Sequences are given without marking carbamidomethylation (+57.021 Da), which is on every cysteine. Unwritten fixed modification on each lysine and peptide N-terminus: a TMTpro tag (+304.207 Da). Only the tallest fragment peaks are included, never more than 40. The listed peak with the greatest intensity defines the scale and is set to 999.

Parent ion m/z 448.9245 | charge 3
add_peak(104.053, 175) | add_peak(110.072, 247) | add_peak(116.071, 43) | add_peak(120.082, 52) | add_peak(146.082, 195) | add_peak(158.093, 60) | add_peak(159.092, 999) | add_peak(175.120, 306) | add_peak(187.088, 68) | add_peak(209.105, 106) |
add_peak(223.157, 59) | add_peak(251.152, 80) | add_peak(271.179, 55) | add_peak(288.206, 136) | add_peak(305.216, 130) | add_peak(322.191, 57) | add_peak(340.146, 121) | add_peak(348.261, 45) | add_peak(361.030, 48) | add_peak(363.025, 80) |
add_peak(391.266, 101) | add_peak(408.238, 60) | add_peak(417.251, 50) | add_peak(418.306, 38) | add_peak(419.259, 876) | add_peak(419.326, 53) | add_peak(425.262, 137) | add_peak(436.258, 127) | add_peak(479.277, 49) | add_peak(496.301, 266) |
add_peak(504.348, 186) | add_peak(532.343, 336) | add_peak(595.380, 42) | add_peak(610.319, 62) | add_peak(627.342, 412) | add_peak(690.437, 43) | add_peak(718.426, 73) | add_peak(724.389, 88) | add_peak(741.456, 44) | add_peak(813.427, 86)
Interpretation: NIWMAHIR
Posterior probability: 0.99
Other contenders: -
Modified residues: only the fixed ones | Calculated mass: 1343.7457 Da | Mass error: +4.4 ppm | Share of listed intensity explained: 84% | Bonds covered: 7 of 7 | Protein match: Rho guanine nucleotide exchange factor 18 (Arhgef18, Q6P9R4) | Protein positions: 814-821 | Organism: Mus musculus | Precursor neutral mass: 1343.752 Da | Order not fixed by the main ion series: none
Annotation:
- 104.053: immonium M
- 110.072: immonium H
- 158.093: y1-NH3
- 159.092: immonium W
- 175.120: y1
- 209.105: int. AH
- 223.157: int. HI-CO
- 251.152: int. HI
- 271.179: y2-NH3
- 288.206: y2
- 305.216: whole tag
- 322.191: int. AHI
- 340.146: int. MAH
- 391.266: a1
- 408.238: y3-NH3
- 419.259: b1
- 425.262: y3
- 479.277: y4-NH3
- 496.301: y4
- 504.348: a2
- 532.343: b2
- 610.319: y5-NH3
- 627.342: y5
- 718.426: b3
- 813.427: y6

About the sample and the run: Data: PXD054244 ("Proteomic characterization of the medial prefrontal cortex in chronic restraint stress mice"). Sampled organism(s): Mus musculus. Recorded for this sample: material: medial prefrontal cortex. Enzyme used for proteolysis: trypsin. Spectra were acquired on Orbitrap Fusion Lumos.